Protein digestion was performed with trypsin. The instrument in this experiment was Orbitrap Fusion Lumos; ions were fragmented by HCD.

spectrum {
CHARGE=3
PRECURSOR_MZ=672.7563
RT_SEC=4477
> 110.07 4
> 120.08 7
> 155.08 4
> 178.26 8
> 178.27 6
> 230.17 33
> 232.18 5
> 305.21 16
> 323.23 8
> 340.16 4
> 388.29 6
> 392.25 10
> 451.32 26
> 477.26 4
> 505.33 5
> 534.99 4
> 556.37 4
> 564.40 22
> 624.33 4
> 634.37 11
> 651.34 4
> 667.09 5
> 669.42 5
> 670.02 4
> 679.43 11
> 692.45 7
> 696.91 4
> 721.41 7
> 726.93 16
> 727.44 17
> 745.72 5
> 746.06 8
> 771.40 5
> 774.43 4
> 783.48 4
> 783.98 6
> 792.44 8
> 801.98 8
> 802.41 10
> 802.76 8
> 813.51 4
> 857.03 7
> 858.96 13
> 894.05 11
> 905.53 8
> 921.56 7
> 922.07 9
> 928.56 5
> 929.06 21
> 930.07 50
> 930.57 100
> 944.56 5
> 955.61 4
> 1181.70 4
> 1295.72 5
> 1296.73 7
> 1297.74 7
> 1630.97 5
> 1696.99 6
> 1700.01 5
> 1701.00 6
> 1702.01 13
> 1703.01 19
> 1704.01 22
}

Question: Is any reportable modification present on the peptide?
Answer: Yes, specifically a TMTpro tag on the N-terminus, a TMTpro tag on K7 and a TMTpro tag on K10.

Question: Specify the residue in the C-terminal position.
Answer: Lysine, i.e. K.

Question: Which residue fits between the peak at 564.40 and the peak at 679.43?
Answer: Observed 115.03, residue mass 115.03, matched to aspartate (D).

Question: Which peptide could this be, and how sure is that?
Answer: (+304.21)-SLESALK(+304.21)DLK(+304.21), very strong, 99%

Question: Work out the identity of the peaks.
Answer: 451.32 y1 | 564.40 y2 | 727.44 b8²⁺ iso1 | 305.21 intact tag | 726.93 b8²⁺ | 634.37 b3 | 679.43 y3 | 392.25 b1 | 792.44 b5 | 905.53 b6 | 721.41 b4 | 783.98 b9²⁺ iso1 | 667.09 p-NH3³⁺ | 505.33 b2 | 669.42 b7²⁺ | 783.48 b9²⁺ | 774.43 b5-H2O | 556.37 y4²⁺